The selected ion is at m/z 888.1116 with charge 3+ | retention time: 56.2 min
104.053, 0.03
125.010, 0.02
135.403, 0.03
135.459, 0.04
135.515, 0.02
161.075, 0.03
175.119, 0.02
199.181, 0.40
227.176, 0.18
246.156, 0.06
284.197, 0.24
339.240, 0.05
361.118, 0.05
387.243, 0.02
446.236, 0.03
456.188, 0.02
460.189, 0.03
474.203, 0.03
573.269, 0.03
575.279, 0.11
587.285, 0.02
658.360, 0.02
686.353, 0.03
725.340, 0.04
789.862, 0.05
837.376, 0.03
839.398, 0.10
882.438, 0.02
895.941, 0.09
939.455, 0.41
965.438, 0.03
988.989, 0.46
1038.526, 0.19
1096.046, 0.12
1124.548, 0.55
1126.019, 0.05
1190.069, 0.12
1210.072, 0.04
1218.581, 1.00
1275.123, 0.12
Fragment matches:
104.05 → imm(M)
175.12 → y1
199.18 → a2
227.18 → b2
246.16 → y2
284.20 → b3
361.12 → internal GMGD
446.24 → y4
575.28 → y5
587.29 → b6
658.36 → a7
686.35 → b7
725.34 → y12²⁺
789.86 → y13²⁺
837.38 → y7
839.40 → y14²⁺
882.44 → precursor-NH3³⁺
895.94 → y15²⁺
939.46 → y16²⁺
965.44 → y8
988.99 → y17²⁺
1038.53 → y18²⁺
1096.05 → y19²⁺
1124.55 → y20²⁺
1190.07 → y21²⁺
1210.07 → y22-NH3²⁺
1218.58 → y22²⁺
1275.12 → y23²⁺
Hits:
1. ILGMGDVVSLVERAQEQFDEAEAR (0.99)
Mods: none
Formula: C113H184N32O40S
Calculated mass: 2661.3068 Da
Error: +2.3 ppm
Backbone bonds with an ion: 18 of 23
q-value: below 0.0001
Stretches of unproven order: R13-E16, F18-D19, A21-E22

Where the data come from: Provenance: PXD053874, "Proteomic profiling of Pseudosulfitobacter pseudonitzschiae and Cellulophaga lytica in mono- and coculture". Species listed for the study: Cellulophaga lytica and Pseudosulfitobacter pseudonitzschiae. Recorded for this sample: material: cells from agar colonies; medium: RMAR agar (1.2% agar). Proteolysis: trypsin. Precursors were fragmented using HCD; instrument: Orbitrap Exploris 480.